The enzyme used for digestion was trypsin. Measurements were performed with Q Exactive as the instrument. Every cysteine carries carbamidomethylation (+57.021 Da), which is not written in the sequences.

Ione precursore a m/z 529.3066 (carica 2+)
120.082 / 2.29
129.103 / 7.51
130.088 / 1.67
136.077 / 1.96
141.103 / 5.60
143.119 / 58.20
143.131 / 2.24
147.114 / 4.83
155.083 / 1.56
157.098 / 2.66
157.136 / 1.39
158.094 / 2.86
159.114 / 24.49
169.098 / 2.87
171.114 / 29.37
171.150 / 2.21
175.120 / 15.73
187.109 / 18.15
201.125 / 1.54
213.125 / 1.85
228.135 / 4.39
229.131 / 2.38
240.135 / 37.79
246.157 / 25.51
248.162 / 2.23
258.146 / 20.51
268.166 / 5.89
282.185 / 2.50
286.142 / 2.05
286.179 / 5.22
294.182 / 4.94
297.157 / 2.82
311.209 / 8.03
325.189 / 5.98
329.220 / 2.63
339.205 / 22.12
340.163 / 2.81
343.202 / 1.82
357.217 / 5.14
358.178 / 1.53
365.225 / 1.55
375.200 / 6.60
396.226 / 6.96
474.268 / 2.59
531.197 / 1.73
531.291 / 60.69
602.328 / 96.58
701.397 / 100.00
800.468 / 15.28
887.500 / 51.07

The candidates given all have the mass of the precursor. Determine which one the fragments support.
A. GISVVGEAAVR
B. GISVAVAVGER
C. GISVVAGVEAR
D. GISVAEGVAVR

C, that is, GISVVAGVEAR. Matched ions (b and y): 8 for A, 8 for B, 12 for C and 7 for D.

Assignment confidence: confident, 99%
Identified fragments:
701.397  y7
602.328  y6
531.291  y5
143.119  a2
887.500  y9
240.135  b3-H2O
171.114  b2
246.157  y2
159.114  int(SV-CO)
339.205  b4-H2O
258.146  b3
187.109  int(SV)
175.120  y1
800.468  y8
129.103  int(GV-CO)
375.200  y3
268.166  int(SVV-H2O)
286.179  int(SVV)
357.217  b4
228.135  int(VAG)
169.098  int(SV-H2O)
158.094  y1-NH3
157.098  int(GV)
329.220  a4
474.268  y4
229.131  y2-NH3
286.142  int(GVE)
201.125  int(IS)
358.178  y3-NH3